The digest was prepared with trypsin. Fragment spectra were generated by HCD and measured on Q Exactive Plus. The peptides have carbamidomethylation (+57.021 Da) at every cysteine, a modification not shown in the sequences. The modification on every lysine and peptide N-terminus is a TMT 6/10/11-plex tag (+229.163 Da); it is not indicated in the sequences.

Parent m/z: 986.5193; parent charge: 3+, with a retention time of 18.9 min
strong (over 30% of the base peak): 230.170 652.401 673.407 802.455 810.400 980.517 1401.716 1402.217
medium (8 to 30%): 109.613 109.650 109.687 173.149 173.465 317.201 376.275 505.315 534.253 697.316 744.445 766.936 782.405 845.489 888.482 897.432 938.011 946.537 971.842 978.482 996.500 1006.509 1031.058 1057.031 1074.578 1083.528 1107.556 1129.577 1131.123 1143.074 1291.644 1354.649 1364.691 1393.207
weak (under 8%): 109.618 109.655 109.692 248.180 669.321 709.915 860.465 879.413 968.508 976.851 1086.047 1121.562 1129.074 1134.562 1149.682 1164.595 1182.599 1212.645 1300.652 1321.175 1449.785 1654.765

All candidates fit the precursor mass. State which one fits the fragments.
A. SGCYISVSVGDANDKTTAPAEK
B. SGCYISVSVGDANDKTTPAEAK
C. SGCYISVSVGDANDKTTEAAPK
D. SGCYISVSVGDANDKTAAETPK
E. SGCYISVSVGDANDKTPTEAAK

(A)

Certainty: 99%
What each peak is: intact tag (230.170); b1 (317.201); y1 (376.275); y2 (505.315); b3 (534.253); y8^2 (652.401); a4 (669.321); y4 (673.407); b4 (697.316); y9^2 (709.915); y5 (744.445); y10^2 (766.936); a5 (782.405); y11^2 (802.455); b5 (810.400); y6 (845.489); b6-18 (879.413); y13^2 (888.482); b6 (897.432); y14^2 (938.011); y7 (946.537); a7 (968.508); b7-18 (978.482); precursor-18^3 (980.517); b7 (996.500); b15^2 (1006.509); y16^2 (1031.058); b16^2 (1057.031); y17^2 (1074.578); b8 (1083.528); b17^2 (1107.556); y18^2 (1131.123); b18-17^2 (1134.562); b18^2 (1143.074); b9-18 (1164.595); b9 (1182.599); y19^2 (1212.645); b21^2 (1291.644); y21^2 (1321.175); b11 (1354.649); b14 (1654.765)